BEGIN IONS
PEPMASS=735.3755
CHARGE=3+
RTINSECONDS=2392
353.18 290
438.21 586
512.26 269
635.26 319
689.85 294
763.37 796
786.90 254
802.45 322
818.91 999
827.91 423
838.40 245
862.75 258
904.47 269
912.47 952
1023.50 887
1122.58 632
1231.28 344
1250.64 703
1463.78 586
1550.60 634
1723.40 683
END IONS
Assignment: [Gln->pyro-Glu]-QPTAGLQFQQVFLKDTDER
Confidence: highly likely, 90%
PTMs: cyclisation to pyroglutamate on the N-terminus
Elemental formula: C98H150N26O32
Error: +6.2 ppm
Share of listed intensity explained: 54%
Neutral mass: 2203.105 Da
Residues the ladder does not order: Q1-A4, G5-F8, F12-L13, D15-R19
Peak identities: 512.26: y8++, 635.26: y5+, 689.85: y11++, 763.37: y6+, 818.91: y13-NH3++, 912.47: y15++, 1023.50: y8+, 1122.58: y9+, 1250.64: y10+

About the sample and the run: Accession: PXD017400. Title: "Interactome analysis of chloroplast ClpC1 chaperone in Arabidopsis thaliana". The sample material stems from Arabidopsis thaliana. Experimental condition: material: rosette leaf, StrepTactin affinity eluate. Digestion enzyme: trypsin. Recorded on Q Exactive.